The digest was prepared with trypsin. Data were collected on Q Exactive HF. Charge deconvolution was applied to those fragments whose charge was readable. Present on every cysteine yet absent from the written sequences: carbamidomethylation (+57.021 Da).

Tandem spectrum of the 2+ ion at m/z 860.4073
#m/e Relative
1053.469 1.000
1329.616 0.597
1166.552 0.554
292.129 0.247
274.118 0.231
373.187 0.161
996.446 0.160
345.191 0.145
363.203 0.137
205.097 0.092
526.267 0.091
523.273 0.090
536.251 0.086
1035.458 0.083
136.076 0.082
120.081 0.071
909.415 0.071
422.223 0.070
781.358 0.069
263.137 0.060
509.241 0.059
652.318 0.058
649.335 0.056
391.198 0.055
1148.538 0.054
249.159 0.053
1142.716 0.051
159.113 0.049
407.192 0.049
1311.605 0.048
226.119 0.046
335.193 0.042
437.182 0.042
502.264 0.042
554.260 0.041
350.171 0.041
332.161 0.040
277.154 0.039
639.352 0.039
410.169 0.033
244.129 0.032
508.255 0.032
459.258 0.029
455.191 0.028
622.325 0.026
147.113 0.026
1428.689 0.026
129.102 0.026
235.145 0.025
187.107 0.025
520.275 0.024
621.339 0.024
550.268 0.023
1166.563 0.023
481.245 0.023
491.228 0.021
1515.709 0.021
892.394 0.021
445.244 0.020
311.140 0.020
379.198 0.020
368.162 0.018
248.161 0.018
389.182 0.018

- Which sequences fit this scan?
  1. FGSVYLGSQEETSSTK: very strong, 99%

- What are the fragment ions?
  F immonium at 120.081 | y1-H2O+ at 129.102 | Y immonium at 136.076 | y1+ at 147.113 | int SV-CO at 159.113 | int SV at 187.107 | b2+ at 205.097 | int GSV-H2O at 226.119 | int VY-CO at 235.145 | int GSV at 244.129 | y2+ at 248.161 | int YL-CO at 249.159 | int VY at 263.137 | b3-H2O+ at 274.118 | int YL at 277.154 | b3+ at 292.129 | int SVY-H2O at 332.161 | y3+ at 335.193 | int SVY at 350.171 | a4+ at 363.203 | b4-H2O+ at 373.187 | b4+ at 391.198 | int GSVY at 407.192 | y4+ at 422.223 | y5+ at 523.273 | a5+ at 526.267 | b5-H2O+ at 536.251 | b5+ at 554.260 | b6-H2O+ at 649.335 | y6+ at 652.318 | y7+ at 781.358 | y8-NH3+ at 892.394 | y8+ at 909.415 | y9+ at 996.446 | y10-H2O+ at 1035.458 | y10+ at 1053.469 | y11-H2O+ at 1148.538 | y11+ at 1166.552 | y12-H2O+ at 1311.605 | y12+ at 1329.616 | y13+ at 1428.689 | y14+ at 1515.709

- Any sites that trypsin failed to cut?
  No.

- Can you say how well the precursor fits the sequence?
  Compared with the calculated m/z (860.4072), the error amounts to +0.1 ppm.

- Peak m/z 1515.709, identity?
  m/z 1515.709 is assigned as y14+, that is, the last 14 residues (SVYLGSQEETSSTK), charge 1+.

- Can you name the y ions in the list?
  y1, y2, y3, y4, y5, y6, y7, y8, y9, y10, y11, y12, y13 and y14.